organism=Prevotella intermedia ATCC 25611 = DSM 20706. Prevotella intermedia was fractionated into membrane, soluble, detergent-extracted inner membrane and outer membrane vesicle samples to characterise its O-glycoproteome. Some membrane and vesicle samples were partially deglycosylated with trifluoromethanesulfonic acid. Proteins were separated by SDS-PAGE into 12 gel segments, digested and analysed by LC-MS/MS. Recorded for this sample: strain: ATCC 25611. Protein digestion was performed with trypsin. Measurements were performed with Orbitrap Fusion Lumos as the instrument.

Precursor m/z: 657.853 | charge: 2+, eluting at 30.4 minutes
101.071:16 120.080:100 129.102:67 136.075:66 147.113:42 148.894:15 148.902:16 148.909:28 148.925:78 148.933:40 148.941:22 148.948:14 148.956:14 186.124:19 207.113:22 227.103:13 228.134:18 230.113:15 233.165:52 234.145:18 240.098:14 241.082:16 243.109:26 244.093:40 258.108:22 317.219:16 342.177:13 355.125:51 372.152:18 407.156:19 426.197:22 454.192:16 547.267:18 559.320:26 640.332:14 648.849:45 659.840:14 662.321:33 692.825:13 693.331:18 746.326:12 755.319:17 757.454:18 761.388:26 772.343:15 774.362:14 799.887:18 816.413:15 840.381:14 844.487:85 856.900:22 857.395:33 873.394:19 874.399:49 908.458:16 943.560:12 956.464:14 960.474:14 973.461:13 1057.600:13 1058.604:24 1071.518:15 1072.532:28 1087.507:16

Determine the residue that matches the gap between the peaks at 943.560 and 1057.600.
A gap of 114.040 fits asparagine (N), residue mass 114.043.

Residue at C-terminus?
Residue: lysine (K).

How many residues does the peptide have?
13 residues long.

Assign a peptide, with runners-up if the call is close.
- QENVSVVNGAGLK - almost certain

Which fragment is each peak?
101.071 [a1], 129.102 [y1-H2O], 147.113 [y1], 230.113 [a2], 240.098 [b2-H2O], 241.082 [b2-NH3], 243.109 [int. NGA], 258.108 [b2], 317.219 [y3], 342.177 [int. VNGA], 355.125 [b3-NH3], 372.152 [b3], 454.192 [b4-NH3], 559.320 [y6], 648.849 [precursor-H2O^2], 757.454 [y8], 844.487 [y9], 943.560 [y10], 1057.600 [y11]
Apparently also in the isolation window: DQYFVTGNQSR [z=2] - 244.093 [b2], 407.156 [b3], 662.321 [y6], 761.388 [y7], 908.458 [y8], 1071.518 [y9]